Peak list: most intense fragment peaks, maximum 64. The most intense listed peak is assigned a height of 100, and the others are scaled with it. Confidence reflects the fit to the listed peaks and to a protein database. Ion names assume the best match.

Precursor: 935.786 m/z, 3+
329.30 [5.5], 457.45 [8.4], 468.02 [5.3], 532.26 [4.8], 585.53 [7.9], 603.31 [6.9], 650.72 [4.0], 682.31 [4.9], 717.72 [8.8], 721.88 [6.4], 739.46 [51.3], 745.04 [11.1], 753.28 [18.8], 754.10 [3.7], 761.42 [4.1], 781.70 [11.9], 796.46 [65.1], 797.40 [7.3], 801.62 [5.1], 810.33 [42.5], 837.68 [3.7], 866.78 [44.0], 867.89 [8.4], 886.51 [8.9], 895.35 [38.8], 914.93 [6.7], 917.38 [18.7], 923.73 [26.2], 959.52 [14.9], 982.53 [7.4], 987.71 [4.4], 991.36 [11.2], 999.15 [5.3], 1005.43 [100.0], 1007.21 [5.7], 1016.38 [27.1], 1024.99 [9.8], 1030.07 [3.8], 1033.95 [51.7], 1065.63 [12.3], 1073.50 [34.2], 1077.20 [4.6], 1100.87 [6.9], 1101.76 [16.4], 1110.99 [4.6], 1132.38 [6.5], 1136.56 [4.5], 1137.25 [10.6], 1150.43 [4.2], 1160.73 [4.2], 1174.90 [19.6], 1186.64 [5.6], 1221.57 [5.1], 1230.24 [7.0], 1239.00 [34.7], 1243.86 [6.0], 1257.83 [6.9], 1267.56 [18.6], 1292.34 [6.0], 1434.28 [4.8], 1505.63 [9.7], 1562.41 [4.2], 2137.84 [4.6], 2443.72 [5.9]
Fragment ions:
| m/z | ion |
|---|---|
| 329.30 | y3 |
| 457.45 | y4 |
| 650.72 | y14 2+ |
| 682.31 | b18 2+ |
| 717.72 | b19 2+ |
| 721.88 | y16 2+ |
| 739.46 | y7 |
| 753.28 | b20 2+ |
| 781.70 | b21 2+ |
| 796.46 | y8 |
| 797.40 | y8 iso1 |
| 801.62 | b22-H2O 2+ |
| 810.33 | b22 2+ |
| 866.78 | b23 2+ |
| 886.51 | b24-H2O 2+ |
| 895.35 | b24 2+ |
| 914.93 | b25-H2O 2+ |
| 923.73 | b25 2+ |
| 959.52 | y9 |
| 991.36 | b13-NH3 |
| 1005.43 | b26 2+ |
| 1016.38 | y10 |
| 1024.99 | b27-H2O 2+ |
| 1033.95 | b27 2+ |
| 1073.50 | y11 |
| 1110.99 | b29 2+ |
| 1150.43 | b15 |
| 1160.73 | y29-H2O 2+ |
| 1174.90 | b30 2+ |
| 1186.64 | y12 |
| 1221.57 | b16 |
| 1230.24 | b31-H2O 2+ |
| 1239.00 | b31 2+ |
| 1267.56 | b32 2+ |
| 1505.63 | b20 |
Proposed peptides:
* GPGQQGPGGSGGAAAAAAAAGGLGGYGPGQQGPR (99%)
Theoretical neutral mass: 2804.3339 Da | Intensity explained: 78% | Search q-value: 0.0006 | Observed mass: 2804.336 Da | Order not shown by the fragments: G1-A15, P28-G29, P33-R34

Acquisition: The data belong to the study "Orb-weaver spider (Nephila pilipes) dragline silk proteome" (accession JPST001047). Biological source: Nephila pilipes. Experimental condition: material: dragline silk. Digestion was done with trypsin. Instrument = LTQ Orbitrap. Fragments were measured at unit resolution, so match them within 0.5 m/z.